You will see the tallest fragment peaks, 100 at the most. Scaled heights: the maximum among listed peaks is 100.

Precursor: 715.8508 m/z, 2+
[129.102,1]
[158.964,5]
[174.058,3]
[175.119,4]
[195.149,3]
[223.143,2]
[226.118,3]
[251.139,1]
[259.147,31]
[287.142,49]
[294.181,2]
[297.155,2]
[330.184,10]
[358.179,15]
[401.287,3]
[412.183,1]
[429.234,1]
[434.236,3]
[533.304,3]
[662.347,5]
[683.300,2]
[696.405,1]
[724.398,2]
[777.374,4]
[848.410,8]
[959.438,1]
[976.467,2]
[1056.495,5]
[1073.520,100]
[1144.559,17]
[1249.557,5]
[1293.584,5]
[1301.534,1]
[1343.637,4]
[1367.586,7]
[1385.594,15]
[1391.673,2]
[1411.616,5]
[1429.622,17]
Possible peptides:
- (+42.01)-MLAPQADEVTASR (confidence 85%)
Modifications: acetylation on the N-terminus
Mass error: -0.1 ppm
Share of listed intensity explained: 76%
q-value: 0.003
Protein match: DUF1512 domain-containing protein (NCAV_1076, A0A2K5ARH6)
Residues: 148-160
Species: Candidatus Nitrosocaldus
Residues whose order the peaks leave open: T10-S12
Identified fragments:
y1	175.119
y4	434.236
y5	533.304
y6	662.347
y7	777.374
y8	848.410
y9	976.467
y10	1073.520
y11	1144.559
b1	174.058
b2	287.142
b3	358.179
y9-NH3	959.438
y10-NH3	1056.495
a2	259.147
a3	330.184
PQ internal	226.118
APQ internal	297.155
PQAD internal	412.183

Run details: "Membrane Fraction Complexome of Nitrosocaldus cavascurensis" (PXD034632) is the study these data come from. Source organism: Candidatus Nitrosocaldus cavascurensis. Sample conditions: material: cell membrane fraction; medium: freshwater medium with 1 mM ammonium chloride and 1 mM pyruvate; setting: bioreactor batch culture at 68 °C, pH 7.0; extract: n-dodecyl-beta-D-maltoside solubilized membrane proteins, blue-native PAGE gel bands. The proteins underwent trypsin digestion. For these measurements the instrument was Q Exactive HF. Multiply charged fragments may be listed at their singly charged m/z, since the data were charge-deconvoluted.